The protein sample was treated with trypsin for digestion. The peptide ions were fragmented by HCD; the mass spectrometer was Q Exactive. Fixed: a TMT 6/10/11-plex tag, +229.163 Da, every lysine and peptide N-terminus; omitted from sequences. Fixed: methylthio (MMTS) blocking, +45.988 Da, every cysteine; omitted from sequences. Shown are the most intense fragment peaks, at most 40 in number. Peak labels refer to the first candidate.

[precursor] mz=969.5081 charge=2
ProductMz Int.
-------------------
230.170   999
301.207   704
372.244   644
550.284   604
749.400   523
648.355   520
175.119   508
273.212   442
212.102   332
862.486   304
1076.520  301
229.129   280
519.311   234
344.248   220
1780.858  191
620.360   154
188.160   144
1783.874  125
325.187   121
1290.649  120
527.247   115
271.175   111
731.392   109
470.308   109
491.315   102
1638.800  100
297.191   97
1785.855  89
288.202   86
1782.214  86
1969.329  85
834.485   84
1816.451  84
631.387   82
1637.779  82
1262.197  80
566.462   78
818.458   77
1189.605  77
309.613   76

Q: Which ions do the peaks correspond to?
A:
mz,ion
175.12,y1
212.10,internal PN
230.17,cleaved tag
271.18,y2-NH3
273.21,a1
288.20,y2
301.21,b1
325.19,internal LPN
344.25,a2
372.24,b2
491.32,a3
519.31,b3
527.25,internal PNISD
550.28,y4
620.36,a4
648.36,b4
731.39,b5-H2O
749.40,b5
834.49,a6
862.49,b6
1076.52,y9
1189.61,y10
1290.65,y11

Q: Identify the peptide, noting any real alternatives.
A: {"AAFETLPNISDLCLR": "99%"}

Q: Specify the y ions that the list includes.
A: y1, y2, y4, y9, y10 and y11.

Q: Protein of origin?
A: Mitochondrial fission regulator (MTFR1L, G1SHL2), residues 40 to 54.

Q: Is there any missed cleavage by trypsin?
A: Zero.